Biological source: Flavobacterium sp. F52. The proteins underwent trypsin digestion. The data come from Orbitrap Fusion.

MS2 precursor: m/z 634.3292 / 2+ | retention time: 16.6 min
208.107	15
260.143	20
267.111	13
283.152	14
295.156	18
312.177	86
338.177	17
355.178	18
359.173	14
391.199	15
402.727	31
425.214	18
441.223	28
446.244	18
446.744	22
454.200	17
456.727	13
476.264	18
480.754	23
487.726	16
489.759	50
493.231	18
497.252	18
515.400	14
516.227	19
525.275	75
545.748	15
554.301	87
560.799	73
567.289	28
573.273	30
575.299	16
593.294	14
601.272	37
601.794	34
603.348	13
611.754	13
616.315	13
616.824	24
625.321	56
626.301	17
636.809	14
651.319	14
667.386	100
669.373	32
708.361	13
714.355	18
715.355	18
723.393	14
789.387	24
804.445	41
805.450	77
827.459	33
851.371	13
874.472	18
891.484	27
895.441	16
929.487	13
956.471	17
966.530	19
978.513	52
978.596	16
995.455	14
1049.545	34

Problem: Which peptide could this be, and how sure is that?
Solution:
1) FAASSHLLEHR | firm

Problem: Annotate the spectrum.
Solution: 295.156 -> y2-NH3, 312.177 -> y2, 359.173 -> b4-H2O, 402.727 -> y6++, 425.214 -> internal-SSHL, 441.223 -> y3, 446.244 -> y7++, 480.754 -> y8-H2O++, 489.759 -> y8++, 525.275 -> y9++, 554.301 -> y4, 560.799 -> y10++, 573.273 -> a6, 601.272 -> b6, 625.321 -> p-H2O++, 667.386 -> y5, 714.355 -> b7, 804.445 -> y6, 891.484 -> y7, 956.471 -> b9, 978.513 -> y8, 1049.545 -> y9

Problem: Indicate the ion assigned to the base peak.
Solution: m/z 667.386 is assigned as y5, that is, the last 5 residues (LLEHR), charge 1+.

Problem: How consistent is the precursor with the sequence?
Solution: m/z calculated: 634.3307. Resulting error: -2.4 ppm.

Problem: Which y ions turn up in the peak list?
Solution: y2, y3, y4, y5, y6, y7, y8, y9 and y10.